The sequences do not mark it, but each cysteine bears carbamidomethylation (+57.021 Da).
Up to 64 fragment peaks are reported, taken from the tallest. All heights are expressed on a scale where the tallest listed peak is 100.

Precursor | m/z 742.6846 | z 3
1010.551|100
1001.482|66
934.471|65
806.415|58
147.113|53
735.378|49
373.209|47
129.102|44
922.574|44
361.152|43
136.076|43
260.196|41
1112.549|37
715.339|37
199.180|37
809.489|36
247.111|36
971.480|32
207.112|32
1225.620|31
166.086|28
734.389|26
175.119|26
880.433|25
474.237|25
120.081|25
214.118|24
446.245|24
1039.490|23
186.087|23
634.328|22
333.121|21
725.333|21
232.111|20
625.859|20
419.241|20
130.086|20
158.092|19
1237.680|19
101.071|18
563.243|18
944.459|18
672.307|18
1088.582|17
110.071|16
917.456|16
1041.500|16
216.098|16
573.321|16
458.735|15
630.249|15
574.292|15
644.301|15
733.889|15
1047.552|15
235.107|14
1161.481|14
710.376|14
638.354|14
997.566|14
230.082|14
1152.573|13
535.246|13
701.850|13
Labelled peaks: y1 +R at 175.12; y3 +PF at 419.24; y5 +TN at 634.33; y6 +T at 735.38; y7 +A at 806.42; y8 +Q at 934.47; y9 +I at 1047.55; b3 +GGV at 214.12; y1-17 at 158.09; y8-18^2+ at 458.74; b12-18 at 1161.48; Q immonium at 101.07; F immonium at 120.08
Possible peptides:
1) GGVFTSNDDNATIQATTNPFR: strong, 90%
Modifications: none; Calculated monoisotopic mass: 2225.0349 Da; Error: -1.3 ppm; Explained intensity: 21%; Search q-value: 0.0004; Neutral mass: 2225.032 Da; Order not shown by the fragments: G1-V3, F4-T12, T17-N18, P19-F20
Likely interfering peptide: AYDNVIHDIAILK/2 at m/z 742.91, with y1 at 147.11; b2 at 235.11; y2 at 260.20; b5 at 563.24; y7 at 809.49; y8 at 922.57; b9 at 1041.50; b11 at 1225.62

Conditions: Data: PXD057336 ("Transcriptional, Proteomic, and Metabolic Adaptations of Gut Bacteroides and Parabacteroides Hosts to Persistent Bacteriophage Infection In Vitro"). Proteins were subjected to digestion with trypsin. Acquisition: HCD on Orbitrap Exploris 480.